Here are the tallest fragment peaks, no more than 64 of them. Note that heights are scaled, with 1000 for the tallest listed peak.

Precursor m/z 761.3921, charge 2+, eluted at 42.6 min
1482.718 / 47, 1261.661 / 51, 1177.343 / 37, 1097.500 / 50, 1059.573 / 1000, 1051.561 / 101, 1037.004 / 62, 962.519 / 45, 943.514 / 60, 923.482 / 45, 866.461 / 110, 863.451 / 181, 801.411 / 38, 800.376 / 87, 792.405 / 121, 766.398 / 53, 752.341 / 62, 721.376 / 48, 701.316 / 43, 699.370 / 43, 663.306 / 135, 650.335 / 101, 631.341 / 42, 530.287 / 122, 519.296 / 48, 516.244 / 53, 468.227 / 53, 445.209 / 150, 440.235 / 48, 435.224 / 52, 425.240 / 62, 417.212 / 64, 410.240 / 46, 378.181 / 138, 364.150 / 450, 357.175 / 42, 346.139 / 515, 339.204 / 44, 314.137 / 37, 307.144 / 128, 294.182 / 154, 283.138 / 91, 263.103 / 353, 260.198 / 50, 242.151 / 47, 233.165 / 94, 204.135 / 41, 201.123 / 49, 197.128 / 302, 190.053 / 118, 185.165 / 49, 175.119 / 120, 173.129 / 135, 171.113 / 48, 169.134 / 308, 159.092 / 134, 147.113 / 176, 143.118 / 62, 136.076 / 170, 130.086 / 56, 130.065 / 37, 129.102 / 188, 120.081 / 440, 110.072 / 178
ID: FDTVPVAAAMC[Carbamidomethyl]VLK
Conf.: very strong, 99%
Other contenders: none found
Theoretical neutral mass: 1520.7731 Da | Protein: Splicing factor 3B subunit 3 (SF3B3, Q15393) | Stretches of unproven order: F1-D2, C11-V12
Interpreted peaks: 120.081 imm F, 129.102 y1-H2O, 130.086 y1-NH3, 143.118 int(VA-CO), 147.113 y1, 169.134 int(VP-CO), 171.113 int(VA), 173.129 int(TV-CO), 197.128 int(VP), 201.123 int(TV), 242.151 int(VAA), 260.198 y2, 263.103 b2, 339.204 int(PVAA), 346.139 b3-H2O, 364.150 b3, 410.240 int(PVAAA), 445.209 b4-H2O, 519.296 y4, 530.287 y10++, 650.335 y5, 721.376 y6, 792.405 y7, 801.411 b8, 863.451 y8, 962.519 y9, 1059.573 y10

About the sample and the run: Biological source: Homo sapiens. Experimental condition: run type: fraction series; strain: Hep3B; material: cells; health: hepatocellular carcinoma; method: Q Exactive, data-dependent LC-MS/MS; fraction: fraction 14. Ion dissociation was performed by HCD.